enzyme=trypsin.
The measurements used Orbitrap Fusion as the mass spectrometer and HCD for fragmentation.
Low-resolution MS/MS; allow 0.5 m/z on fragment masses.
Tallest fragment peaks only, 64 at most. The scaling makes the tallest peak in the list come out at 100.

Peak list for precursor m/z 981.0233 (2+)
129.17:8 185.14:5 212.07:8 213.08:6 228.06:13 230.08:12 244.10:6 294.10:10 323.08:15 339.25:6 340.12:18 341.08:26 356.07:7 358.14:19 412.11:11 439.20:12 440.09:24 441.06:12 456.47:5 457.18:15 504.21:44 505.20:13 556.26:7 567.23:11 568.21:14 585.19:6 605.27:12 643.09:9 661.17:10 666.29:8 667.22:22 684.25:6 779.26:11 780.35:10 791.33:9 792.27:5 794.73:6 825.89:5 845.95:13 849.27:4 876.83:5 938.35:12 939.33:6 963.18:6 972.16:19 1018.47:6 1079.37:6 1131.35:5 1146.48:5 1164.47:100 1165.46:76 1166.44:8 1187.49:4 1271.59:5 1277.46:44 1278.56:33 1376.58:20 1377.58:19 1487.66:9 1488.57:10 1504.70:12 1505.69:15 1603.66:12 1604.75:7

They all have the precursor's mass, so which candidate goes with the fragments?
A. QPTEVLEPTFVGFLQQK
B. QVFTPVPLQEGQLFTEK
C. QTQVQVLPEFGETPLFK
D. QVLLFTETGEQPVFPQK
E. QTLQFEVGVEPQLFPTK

QTQVQVLPEFGETPLFK, option C.

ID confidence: 0.99
Assigned peaks:
ion	m/z
y2	294.10
y4	504.21
y5	605.27
y7	791.33
y8	938.35
y10	1164.47
y11	1277.46
y12	1376.58
y13	1504.70
y14	1603.66
b2	230.08
b3	358.14
b4	457.18
b5	585.19
b6	684.25
y10-H2O	1146.48
y13-NH3	1487.66
b2-H2O	212.07
b3-H2O	340.12
b3-NH3	341.08
b4-H2O	439.20
b4-NH3	440.09
b5-H2O	567.23
b5-NH3	568.21
b6-H2O	666.29
b6-NH3	667.22
b7-H2O	779.26
p-H2O^2	972.16
y4 isotope	505.20
y7 isotope	792.27
y8 isotope	939.33
y10 isotope	1165.46
y11 isotope	1278.56
y12 isotope	1377.58
y13-NH3 isotope	1488.57
y14 isotope	1604.75